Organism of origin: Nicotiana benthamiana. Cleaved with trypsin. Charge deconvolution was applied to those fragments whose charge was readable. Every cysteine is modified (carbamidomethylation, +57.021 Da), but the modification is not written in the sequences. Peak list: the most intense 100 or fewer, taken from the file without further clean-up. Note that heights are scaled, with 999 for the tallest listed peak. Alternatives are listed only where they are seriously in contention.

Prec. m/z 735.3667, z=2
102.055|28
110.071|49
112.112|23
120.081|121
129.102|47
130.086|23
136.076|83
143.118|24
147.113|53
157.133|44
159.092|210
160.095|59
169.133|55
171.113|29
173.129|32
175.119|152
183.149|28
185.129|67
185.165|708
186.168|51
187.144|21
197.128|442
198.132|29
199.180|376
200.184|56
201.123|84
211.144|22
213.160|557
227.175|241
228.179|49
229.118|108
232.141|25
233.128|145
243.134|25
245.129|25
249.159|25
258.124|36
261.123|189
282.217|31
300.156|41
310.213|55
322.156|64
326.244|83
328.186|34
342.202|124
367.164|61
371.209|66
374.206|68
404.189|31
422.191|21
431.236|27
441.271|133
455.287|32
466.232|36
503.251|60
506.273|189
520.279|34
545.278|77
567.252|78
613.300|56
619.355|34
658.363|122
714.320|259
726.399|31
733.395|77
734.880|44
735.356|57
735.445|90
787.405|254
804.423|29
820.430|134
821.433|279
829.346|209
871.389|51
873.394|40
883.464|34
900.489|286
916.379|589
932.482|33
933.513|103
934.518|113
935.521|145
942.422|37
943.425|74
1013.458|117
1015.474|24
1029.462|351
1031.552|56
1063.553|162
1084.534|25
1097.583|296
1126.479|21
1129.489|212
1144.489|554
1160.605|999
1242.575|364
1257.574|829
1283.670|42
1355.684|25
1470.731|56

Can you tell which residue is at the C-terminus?
Arginine [R].

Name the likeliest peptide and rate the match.
VILDLSDFYNDR [99%]

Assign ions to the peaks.
175.119: y1; 404.189: y3; 567.252: y4; 714.320: y5; 829.346: y6; 916.379: y7; 1029.462: y8; 1144.489: y9; 1257.574: y10; 213.160: b2; 326.244: b3; 441.271: b4; 1126.479: y9-H2O; 185.165: a2; 342.202: internal ILD; 455.287: internal ILDL; 120.081: imm F; 136.076: imm Y; 186.168: a2 M+1

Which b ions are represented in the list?
b2, b3 and b4.